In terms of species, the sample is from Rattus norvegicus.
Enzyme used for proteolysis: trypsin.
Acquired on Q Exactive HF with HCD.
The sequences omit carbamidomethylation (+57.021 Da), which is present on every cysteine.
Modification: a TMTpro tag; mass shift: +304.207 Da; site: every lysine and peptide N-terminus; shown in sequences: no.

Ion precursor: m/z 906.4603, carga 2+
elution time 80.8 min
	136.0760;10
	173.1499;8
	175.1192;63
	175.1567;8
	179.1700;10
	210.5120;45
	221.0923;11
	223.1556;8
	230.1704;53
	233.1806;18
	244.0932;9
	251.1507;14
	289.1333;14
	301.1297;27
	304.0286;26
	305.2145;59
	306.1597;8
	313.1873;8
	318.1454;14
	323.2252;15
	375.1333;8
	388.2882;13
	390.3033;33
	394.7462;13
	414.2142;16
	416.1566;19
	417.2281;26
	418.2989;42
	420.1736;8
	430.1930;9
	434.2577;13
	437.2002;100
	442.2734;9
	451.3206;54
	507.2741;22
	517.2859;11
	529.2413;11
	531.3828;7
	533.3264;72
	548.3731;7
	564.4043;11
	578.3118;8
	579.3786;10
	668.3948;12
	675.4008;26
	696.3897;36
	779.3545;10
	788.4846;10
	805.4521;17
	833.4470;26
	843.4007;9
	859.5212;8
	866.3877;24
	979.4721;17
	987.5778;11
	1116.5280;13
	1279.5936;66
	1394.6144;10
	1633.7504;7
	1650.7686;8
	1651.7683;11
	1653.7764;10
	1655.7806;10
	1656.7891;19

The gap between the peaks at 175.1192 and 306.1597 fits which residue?
The observed gap, 131.0405, agrees with the residue mass of methionine (M), 131.0405.

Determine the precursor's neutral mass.
By the relation M = (m/z − 1.00728) × 2, M is 1810.906 Da.

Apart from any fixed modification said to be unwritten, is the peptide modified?
None to report.

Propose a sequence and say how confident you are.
{"LDYHISVQDMMR": "99%"}

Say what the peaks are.
437.20 (y3); 533.33 (b2); 1279.59 (y10); 175.12 (y1); 305.21 (whole tag); 418.30 (b1); 696.39 (b3); 390.30 (a1); 301.13 (YH internal); 833.45 (b4); 866.39 (y7); 416.16 (DYH internal); 979.47 (y8); 805.45 (a4); 414.21 (YHI internal); 251.15 (HI internal); 289.13 (y2-NH3); 1116.53 (y9); 668.39 (a3); 529.24 (DYHI internal); 517.29 (b6(2+)); 1394.61 (y11); 136.08 (immonium Y); 779.35 (y6); 244.09 (QD internal); 430.19 (SVQD internal); 420.17 (y3-NH3); 223.16 (HI-CO internal); 306.16 (y2); 375.13 (QDM internal)

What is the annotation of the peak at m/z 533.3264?
The ion observed at m/z 533.3264 is b2. It represents the first 2 residues (LD), charge 1+.